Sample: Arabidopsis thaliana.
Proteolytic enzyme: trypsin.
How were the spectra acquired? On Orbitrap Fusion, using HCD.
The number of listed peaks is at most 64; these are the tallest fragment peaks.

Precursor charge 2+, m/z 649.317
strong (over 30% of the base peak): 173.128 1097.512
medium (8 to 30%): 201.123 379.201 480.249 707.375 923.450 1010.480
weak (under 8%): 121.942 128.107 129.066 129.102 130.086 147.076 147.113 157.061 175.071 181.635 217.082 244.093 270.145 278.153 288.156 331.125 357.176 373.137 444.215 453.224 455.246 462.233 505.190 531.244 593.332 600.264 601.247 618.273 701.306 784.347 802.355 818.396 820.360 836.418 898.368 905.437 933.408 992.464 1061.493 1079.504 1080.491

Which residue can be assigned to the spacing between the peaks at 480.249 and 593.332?
Gap of 113.083 observed, consistent with residue mass 113.084 for leucine or isoleucine (L/I).

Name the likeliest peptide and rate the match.
SISSSENITTMK (99%)

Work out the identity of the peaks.
ion	m/z
a2	173.128
y10	1097.512
b2	201.123
y4	480.249
y8	923.450
y9	1010.480
y6	707.375
y3	379.201
y7	836.418
b3	288.156
y5	593.332
y10-18	1079.504
y2	278.153
y1	147.113
SS-28 internal	147.076
SS internal	175.071
SEN internal	331.125
b3-18	270.145
EN internal	244.093
y8-18(2+)	453.224
y1-18	129.102
b4-18	357.176
y8(2+)	462.233
b8	818.396
SE internal	217.082
SS-18 internal	157.061
y10-17	1080.491
y8-18	905.437
y1-17	130.086
y9-18	992.464

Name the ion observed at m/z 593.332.
The peak at m/z 593.332 belongs to y5, i.e. the last 5 residues (ITTMK), charge 1+.

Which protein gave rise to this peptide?
3-ketoacyl-CoA synthase 10 (FDH, Q570B4), residues 178 to 189 (not unique: other genes encoding it, 1).